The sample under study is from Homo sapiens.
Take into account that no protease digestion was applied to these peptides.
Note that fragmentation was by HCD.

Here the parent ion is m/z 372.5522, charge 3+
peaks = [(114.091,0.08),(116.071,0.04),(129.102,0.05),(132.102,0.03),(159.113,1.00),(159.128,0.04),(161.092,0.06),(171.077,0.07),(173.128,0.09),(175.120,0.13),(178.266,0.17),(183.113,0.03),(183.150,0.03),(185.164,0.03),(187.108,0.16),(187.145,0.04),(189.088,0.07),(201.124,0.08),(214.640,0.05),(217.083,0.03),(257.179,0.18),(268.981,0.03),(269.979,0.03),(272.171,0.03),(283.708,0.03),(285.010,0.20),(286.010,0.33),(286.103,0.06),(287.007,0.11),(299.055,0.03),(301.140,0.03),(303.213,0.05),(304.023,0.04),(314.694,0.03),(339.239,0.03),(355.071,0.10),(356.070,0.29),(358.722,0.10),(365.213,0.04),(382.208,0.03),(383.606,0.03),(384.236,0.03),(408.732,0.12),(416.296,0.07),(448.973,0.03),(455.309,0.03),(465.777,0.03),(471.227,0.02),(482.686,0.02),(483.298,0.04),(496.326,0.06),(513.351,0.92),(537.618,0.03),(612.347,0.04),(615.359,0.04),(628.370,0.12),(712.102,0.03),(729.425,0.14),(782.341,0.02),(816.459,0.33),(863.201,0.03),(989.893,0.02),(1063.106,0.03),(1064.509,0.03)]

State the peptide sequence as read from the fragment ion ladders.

The precursor's neutral mass is 1114.635 Da, given m/z 372.5522 and charge 3+.

The y ladder begins at 19.018 (water plus a proton) and is read from the C-terminus:
y1 175.120: +156.102 = R
y2 303.213: +128.093 = K
y3 416.296: +113.083 = L/I
y4 513.351: +97.055 = P
y5 628.370: +115.019 = D
y6 729.425: +101.055 = T
y7 816.459: +87.034 = S
Whole peptide (MH+) minus the last y ion: 299.18 = a gap that could be L/I + W

These singly charged ions give only part of the sequence: [gap 299.18]STDPLKR. L stands for leucine or isoleucine, which have the same mass.

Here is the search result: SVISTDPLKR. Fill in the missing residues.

299.18 Da is SVI, whose residues add up to 299.185.
The peptide's calculated mass is 1114.635 Da.

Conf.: 99%
What each peak is:
m/z 159.113: a2
m/z 161.092: int(ST-CO)
m/z 171.077: int(ST-H2O)
m/z 173.128: int(IS-CO)
m/z 175.120: y1
m/z 183.113: int(IS-H2O)
m/z 187.108: b2
m/z 189.088: int(ST)
m/z 201.124: int(IS)
m/z 217.083: int(TD)
m/z 257.179: y4++
m/z 303.213: y2
m/z 314.694: y5++
m/z 339.239: int(PLK)
m/z 365.213: y6++
m/z 408.732: y7++
m/z 416.296: y3
m/z 496.326: y4-NH3
m/z 513.351: y4
m/z 628.370: y5
m/z 729.425: y6
m/z 816.459: y7